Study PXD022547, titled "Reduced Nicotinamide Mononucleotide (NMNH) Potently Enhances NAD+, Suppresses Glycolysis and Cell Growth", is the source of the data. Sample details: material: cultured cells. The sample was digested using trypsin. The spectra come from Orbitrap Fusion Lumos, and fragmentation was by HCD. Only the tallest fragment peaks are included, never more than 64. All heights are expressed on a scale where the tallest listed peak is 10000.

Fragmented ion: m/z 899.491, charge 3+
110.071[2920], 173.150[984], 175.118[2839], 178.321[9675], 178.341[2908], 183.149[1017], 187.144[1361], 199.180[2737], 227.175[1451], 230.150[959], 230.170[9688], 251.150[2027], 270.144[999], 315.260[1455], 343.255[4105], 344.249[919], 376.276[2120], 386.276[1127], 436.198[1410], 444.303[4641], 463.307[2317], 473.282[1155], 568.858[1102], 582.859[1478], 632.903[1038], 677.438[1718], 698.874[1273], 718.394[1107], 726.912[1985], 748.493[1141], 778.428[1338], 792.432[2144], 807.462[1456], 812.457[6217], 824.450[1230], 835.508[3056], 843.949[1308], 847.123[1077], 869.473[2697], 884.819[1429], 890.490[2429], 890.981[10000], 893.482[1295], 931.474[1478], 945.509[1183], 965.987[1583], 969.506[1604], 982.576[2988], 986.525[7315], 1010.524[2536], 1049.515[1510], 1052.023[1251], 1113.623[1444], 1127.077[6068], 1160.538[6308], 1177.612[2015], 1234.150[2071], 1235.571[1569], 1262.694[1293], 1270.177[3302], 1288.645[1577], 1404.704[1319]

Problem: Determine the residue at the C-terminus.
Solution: K = lysine.

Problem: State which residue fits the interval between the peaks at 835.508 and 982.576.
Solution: The gap is 147.068, which matches phenylalanine (F), residue mass 147.068.

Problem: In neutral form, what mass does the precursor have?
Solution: 2695.451 Da. Working: subtract the proton mass 1.00728 from the m/z, then multiply by 3.

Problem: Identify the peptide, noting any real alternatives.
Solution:
1. (tmt)-LTPHEK(tmt)QC(cam)MMFSATLSK(tmt) (prob. 99%)

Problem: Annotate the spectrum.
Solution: {"imm. H": 110.071, "whole tag": 230.170, "a(1)": 315.260, "b(1)": 343.255, "y(1)": 376.276, "b(2)": 444.303, "y(2)": 463.307, "b(6)++": 582.859, "y(4)": 677.438, "b(8)-NH3++": 718.394, "b(8)++": 726.912, "b(9)++": 792.432, "b(5)": 807.462, "y(6)": 835.508, "parent-H2O+++": 893.482, "b(11)++": 931.474, "y(12)++": 945.509, "b(12)-H2O++": 965.987, "y(7)": 982.576, "b(13)++": 1010.524, "b(14)-H2O++": 1052.023, "y(8)": 1113.623, "y(15)++": 1127.077, "y(16)++": 1177.612, "y(10)": 1404.704}